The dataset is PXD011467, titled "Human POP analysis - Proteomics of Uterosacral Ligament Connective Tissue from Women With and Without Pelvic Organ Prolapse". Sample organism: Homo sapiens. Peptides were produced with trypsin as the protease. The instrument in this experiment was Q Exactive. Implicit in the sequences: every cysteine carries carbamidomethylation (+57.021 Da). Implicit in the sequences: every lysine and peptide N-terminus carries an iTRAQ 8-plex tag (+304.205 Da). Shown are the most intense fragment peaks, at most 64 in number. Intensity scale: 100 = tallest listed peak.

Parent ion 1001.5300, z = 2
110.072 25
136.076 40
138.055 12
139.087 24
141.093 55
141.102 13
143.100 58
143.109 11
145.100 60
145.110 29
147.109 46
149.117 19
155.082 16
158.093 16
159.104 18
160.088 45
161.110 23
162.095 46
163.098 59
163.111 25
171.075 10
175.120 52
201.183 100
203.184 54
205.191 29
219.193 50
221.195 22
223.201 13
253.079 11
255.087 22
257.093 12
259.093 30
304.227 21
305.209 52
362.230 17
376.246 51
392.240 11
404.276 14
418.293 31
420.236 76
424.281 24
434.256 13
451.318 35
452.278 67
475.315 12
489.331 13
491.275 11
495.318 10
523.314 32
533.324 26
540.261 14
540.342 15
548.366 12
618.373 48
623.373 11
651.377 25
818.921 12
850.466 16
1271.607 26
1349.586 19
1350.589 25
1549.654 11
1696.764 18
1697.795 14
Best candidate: ALEIPGEELPGVCSAR
Posterior probability: 90%
Other candidates: none
Modified residues: only the fixed ones
Molecular formula: C79[13C]7H144N23[15N]O28S
Precursor mass error: -2.7 ppm
Bond coverage: 5 of 15
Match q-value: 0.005
Protein match: NADPH:adrenodoxin oxidoreductase, mitochondrial (FDXR, P22570)
Organism: Homo sapiens
Matched peaks:
ion	m/z
y1-NH3	158.093
y1	175.120
intact tag	305.209
b1	376.246
b2	489.331
b3	618.373
y12	1271.607